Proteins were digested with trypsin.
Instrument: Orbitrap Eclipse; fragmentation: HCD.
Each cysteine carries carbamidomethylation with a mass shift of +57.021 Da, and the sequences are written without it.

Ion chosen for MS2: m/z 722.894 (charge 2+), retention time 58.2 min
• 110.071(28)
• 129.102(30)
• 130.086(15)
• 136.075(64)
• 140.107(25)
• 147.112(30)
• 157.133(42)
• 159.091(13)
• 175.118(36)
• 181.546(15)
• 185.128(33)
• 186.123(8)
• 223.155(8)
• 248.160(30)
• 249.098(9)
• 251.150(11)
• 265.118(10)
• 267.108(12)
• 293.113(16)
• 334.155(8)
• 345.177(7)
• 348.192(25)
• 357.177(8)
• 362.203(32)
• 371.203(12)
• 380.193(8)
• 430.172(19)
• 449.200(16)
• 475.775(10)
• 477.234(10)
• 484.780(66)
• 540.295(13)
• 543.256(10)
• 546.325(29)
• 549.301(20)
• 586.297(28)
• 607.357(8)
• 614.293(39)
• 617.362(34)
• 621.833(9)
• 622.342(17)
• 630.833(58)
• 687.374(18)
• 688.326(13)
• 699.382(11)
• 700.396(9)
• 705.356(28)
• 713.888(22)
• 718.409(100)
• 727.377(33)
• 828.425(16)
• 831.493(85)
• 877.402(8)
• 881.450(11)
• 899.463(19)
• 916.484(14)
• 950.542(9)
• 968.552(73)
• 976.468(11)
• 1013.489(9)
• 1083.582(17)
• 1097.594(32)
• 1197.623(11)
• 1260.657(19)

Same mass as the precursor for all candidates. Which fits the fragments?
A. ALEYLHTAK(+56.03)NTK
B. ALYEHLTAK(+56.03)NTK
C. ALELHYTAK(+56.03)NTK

ALYEHLTAK(+56.03)NTK, labeled B. Matches (b and y ions) = 18 for A, 23 for B and 15 for C.

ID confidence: good
Marked peaks: 147.112 y1, 248.160 y2, 362.203 y3, 546.325 y4, 617.362 y5, 718.409 y6, 831.493 y7, 968.552 y8, 484.780 y8(2+), 1097.594 y9, 549.301 y9(2+), 1260.657 y10, 630.833 y10(2+), 687.374 y11(2+), 185.128 b2, 348.192 b3, 477.234 b4, 614.293 b5, 727.377 b6, 828.425 b7, 899.463 b8, 1083.582 b9, 1197.623 b10, 129.102 y1-H2O, 130.086 y1-NH3, 345.177 y3-NH3, 700.396 y6-H2O, 950.542 y8-H2O, 475.775 y8-H2O(2+), 540.295 y9-H2O(2+), 621.833 y10-H2O(2+), 881.450 b8-H2O, 157.133 a2, 586.297 a5, 699.382 a6, 713.888 parent-H2O(2+), 223.155 int(HL-CO), 249.098 int(EH-H2O), 251.150 int(HL), 265.118 int(YE-CO), 267.108 int(EH), 293.113 int(YE), 380.193 int(EHL), 430.172 int(YEH), 543.256 int(LYEH), 110.071 imm. H, 136.075 imm. Y